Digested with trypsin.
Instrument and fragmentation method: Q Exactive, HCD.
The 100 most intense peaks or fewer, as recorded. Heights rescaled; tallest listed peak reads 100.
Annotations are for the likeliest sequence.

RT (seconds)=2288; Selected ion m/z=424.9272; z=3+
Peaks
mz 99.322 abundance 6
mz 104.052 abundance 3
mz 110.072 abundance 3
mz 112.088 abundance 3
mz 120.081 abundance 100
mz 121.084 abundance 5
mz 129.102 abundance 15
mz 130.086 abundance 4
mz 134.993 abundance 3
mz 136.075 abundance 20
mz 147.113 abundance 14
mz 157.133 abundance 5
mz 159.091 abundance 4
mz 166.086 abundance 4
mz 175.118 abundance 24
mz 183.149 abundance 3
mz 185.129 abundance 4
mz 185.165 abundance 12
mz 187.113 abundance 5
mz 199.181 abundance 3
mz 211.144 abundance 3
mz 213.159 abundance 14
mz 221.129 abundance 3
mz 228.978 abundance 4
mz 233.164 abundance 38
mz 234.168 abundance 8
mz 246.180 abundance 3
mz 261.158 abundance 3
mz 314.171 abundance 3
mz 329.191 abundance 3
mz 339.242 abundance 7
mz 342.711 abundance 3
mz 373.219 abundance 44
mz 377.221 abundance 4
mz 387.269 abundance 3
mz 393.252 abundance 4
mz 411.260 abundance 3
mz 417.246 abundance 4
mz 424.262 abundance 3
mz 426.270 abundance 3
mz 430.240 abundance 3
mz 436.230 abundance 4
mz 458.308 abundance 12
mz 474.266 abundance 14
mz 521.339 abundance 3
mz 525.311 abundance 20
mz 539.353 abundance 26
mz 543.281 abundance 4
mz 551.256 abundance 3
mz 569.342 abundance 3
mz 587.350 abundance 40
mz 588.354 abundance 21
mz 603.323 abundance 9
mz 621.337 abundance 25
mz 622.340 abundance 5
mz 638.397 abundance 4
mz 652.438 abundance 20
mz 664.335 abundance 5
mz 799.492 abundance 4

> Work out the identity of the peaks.
175.118 y1, 373.219 y3, 187.113 y3 2+, 474.266 y4, 621.337 y5, 339.242 b3, 539.353 b5, 652.438 b6, 603.323 y5-H2O, 521.339 b5-H2O, 183.149 int. PI-CO, 211.144 int. PI, 233.164 int. IF-CO, 261.158 int. IF, 411.260 int. PISL, 112.088 Imm-R-NH3, 120.081 Imm-F, 121.084 Imm-F isotope, 234.168 int. IF-CO isotope, 622.340 y5 isotope

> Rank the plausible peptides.
KPISLIFTPTR
Reliability: 99%

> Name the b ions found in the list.
b3, b5 and b6.

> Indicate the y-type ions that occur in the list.
y1, y3, y4 and y5.

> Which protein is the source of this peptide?
ATP-dependent RNA helicase MAK5 (MAK5, P38112), residues 243 to 253.